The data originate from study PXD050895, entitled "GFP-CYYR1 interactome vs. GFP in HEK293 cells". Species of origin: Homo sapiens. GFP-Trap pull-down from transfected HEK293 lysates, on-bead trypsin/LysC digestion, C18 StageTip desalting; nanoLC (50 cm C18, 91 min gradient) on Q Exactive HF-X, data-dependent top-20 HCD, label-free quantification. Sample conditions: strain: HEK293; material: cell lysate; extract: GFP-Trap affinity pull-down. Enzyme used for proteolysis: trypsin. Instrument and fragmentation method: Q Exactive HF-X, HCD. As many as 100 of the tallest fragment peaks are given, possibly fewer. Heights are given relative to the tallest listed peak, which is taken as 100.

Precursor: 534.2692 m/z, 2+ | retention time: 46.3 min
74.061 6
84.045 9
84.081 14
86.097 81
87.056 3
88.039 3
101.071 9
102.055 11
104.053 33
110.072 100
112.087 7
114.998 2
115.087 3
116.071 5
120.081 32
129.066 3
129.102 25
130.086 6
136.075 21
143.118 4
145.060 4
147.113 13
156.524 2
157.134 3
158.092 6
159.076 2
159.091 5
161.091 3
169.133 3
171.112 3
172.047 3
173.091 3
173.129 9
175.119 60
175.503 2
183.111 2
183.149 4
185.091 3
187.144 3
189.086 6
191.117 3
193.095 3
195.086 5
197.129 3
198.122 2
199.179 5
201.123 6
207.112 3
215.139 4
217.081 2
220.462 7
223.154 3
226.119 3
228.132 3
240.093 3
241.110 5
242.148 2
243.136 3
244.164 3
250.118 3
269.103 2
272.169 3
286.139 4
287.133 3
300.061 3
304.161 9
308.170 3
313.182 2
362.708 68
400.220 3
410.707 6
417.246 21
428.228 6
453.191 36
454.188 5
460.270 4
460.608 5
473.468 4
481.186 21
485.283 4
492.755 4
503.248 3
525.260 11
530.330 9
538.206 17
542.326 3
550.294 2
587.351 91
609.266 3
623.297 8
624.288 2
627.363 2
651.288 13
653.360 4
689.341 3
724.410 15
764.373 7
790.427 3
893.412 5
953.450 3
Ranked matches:
#1 [Gln->pyro-Glu]-QTMHGILER, 99%
Molecular formula: C45H74N14O14S | Calculated monoisotopic mass: 1066.5230 Da | Precursor error: +0.8 ppm | Share of listed intensity explained: 68% | Bonds covered: 7 of 8 | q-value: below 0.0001 | Protein: Fructose-2,6-bisphosphatase TIGAR (TIGAR, Q9NQ88) | Position in protein: 64-72 | Observed mass: 1066.524 Da | Order not fixed by the main ion series: Q1-T2
Peak assignments: 74.061 imm. T | 84.045 a1+ | 86.097 imm. L/I | 101.071 imm. Q | 102.055 imm. E | 104.053 imm. M | 110.072 imm. H | 112.087 imm. R-NH3 | 143.118 int(GI-CO) | 158.092 y1-NH3+ | 171.112 int(GI) | 175.119 y1+ | 185.091 a2+ | 195.086 int(HG) | 215.139 int(LE-CO) | 243.136 int(LE) | 287.133 y2-NH3+ | 304.161 y2+ | 308.170 int(HGI) | 362.708 y6++ | 400.220 y3-NH3+ | 417.246 y3+ | 428.228 y7++ | 453.191 a4+ | 481.186 b4+ | 525.260 p-H2O++ | 530.330 y4+ | 538.206 b5+ | 587.351 y5+ | 623.297 a6+ | 651.288 b6+ | 724.410 y6+ | 764.373 b7+ | 893.412 b8+